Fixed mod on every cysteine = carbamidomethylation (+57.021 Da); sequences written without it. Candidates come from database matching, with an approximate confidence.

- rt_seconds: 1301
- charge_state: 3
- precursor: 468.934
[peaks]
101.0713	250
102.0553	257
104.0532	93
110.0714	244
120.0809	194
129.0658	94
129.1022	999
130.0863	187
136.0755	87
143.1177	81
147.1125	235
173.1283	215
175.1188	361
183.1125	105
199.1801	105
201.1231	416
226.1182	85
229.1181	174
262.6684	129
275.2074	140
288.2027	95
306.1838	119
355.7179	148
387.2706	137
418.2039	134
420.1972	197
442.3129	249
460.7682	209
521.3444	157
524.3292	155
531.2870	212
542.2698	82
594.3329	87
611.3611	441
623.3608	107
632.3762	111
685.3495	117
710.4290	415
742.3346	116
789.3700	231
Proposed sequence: KLQEEGAQFVKK, 0.90
Modifications: none
Chemical formula: C63H105N17O19
Explained intensity: 33%
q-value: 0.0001
From protein: Podocan (PODN, A0A671UXV2)
Protein's organism: Sparus aurata
Annotation: {"immonium Q": 101.0713, "immonium E": 102.0553, "immonium F": 120.0809, "y1-H2O": 129.1022, "y1-NH3": 130.0863, "y1": 147.1125, "y2": 275.2074, "y4": 521.3444, "y5-NH3": 632.3762, "b6": 685.3495}
Likely also present: EVVSHVIR, 2+, precursor 469.77. Ions: y1 175.1188, b2 229.1181, y2 288.2027, y3 387.2706, y4 524.3292, y5 611.3611, y6 710.4290

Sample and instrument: Organism: Sparus aurata. Sample conditions: material: liver; trial: overcrowding; time: 54 days. Proteolysis was carried out with trypsin. Mass spectrometer used: Q Exactive.